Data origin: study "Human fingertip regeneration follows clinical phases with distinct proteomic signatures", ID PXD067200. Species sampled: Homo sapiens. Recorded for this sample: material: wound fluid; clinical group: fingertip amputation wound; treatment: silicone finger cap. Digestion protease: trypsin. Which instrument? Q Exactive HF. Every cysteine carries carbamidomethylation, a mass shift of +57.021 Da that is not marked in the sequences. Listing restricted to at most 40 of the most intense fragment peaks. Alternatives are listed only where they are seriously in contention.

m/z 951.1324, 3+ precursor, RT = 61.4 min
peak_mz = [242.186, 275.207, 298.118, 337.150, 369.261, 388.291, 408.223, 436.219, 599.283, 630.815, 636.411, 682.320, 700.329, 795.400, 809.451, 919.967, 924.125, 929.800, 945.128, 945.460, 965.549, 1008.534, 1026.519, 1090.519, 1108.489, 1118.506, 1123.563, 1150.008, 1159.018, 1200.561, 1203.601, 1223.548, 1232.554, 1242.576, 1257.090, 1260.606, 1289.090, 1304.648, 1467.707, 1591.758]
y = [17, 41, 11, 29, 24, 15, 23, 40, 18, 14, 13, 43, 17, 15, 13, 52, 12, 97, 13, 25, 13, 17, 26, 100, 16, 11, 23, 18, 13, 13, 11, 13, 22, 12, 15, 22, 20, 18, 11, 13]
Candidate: no confident match
Measured neutral mass: 2850.375 Da